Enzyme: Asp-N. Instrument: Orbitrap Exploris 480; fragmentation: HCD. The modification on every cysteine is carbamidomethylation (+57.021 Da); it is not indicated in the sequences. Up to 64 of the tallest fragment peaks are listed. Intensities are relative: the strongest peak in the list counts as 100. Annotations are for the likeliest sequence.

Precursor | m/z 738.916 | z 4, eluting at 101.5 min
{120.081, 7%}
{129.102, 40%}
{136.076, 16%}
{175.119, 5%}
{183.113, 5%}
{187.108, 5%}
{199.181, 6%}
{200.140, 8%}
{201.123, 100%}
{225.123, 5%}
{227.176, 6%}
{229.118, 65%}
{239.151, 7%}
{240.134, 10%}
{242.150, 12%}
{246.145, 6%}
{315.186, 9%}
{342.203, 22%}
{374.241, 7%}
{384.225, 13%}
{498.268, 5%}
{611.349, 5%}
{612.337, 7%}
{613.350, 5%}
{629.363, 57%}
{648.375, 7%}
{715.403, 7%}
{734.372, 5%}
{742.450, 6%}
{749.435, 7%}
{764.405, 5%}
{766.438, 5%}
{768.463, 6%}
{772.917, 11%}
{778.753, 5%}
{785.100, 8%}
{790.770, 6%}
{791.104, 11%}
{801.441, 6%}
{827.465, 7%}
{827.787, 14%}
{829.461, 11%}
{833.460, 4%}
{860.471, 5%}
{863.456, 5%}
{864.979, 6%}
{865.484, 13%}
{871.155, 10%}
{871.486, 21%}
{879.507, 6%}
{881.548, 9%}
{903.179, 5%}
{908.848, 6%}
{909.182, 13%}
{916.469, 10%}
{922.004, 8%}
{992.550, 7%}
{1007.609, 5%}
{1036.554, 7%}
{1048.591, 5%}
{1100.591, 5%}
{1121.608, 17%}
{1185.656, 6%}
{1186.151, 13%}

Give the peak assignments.
246.15 [y2+ +NL], 374.24 [y3+ +K], 629.36 [y6+ +PSA], 315.19 [y6++], 742.45 [y7+ +I], 879.51 [y8+ +H], 1007.61 [y9+ +K], 715.40 [y12++ +YMK], 772.92 [y13++ +D], 829.46 [y14++ +L], 864.98 [y15++ +A], 922.00 [y16++ +N], 1036.55 [y18++ +TQ], 1121.61 [y20++ +GI], 1185.66 [y21++ +K], 790.77 [y21+++], 833.46 [y22+++ +Q], 871.16 [y23+++ +L], 908.85 [y24+++ +I], 229.12 [b2+ +DL], 342.20 [b3+ +I], 768.46 [b7+], 881.55 [b8+ +I], 648.38 [b12++], 860.47 [b23+++], 903.18 [b24+++ +K], 611.35 [y6-H2O+], 612.34 [y6-NH3+], 764.41 [y13-NH3++], 201.12 [a2+], 199.18 [internal LI-CO], 200.14 [internal AK], 227.18 [internal LI], 242.15 [internal LQ], 384.23 [internal PSAK], 498.27 [internal PSAKN], 136.08 [immonium Y], 791.10 [y21+++ isotope], 871.49 [y23+++ isotope], 909.18 [y24+++ isotope], 1186.15 [y21++ isotope]

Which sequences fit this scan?
DLILQKGITQNALDYMKKHIPSAKNL (very high, 99%)

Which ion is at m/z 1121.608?
m/z 1121.608 corresponds to y20++, i.e. the last 20 residues (GITQNALDYMKKHIPSAKNL), charge 2+.